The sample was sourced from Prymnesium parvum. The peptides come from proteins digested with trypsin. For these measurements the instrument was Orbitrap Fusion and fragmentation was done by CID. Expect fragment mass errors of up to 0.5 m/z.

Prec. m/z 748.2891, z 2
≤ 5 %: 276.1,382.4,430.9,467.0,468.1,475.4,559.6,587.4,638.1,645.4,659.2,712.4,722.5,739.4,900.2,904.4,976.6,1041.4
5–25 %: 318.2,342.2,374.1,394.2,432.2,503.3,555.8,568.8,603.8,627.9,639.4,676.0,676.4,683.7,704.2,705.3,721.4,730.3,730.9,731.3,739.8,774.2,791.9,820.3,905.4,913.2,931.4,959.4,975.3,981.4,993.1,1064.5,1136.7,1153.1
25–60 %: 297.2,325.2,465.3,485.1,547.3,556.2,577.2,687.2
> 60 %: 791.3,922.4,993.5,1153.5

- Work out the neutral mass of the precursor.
  1494.564 Da [(m/z − 1.00728) × 2].

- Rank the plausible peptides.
  EGGVC[+57.0215]AMDEDNGNK (prob. 99%)

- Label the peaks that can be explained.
  318.2 y3, 432.2 y4, 547.3 y5, 676.4 y6, 791.3 y7, 922.4 y8, 993.5 y9, 1153.5 y10, 577.2 y10²⁺, 503.3 b5, 705.3 b7, 820.3 b8, 1064.5 b10, 659.2 y6-NH3, 904.4 y8-H2O, 905.4 y8-NH3, 325.2 b4-H2O, 485.1 b5-H2O, 556.2 b6-H2O, 687.2 b7-H2O, 931.4 b9-H2O, 739.4 parent-H2O²⁺

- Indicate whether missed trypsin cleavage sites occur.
  No site was missed.

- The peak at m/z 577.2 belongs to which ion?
  mz=577.2; ion=y10²⁺; description=the last 10 residues (CAMDEDNGNK), charge 2+

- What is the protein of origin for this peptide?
  Phosphofructokinase domain-containing protein (AB1Y20_004730, A0AB34IYD4), residues 372 to 385.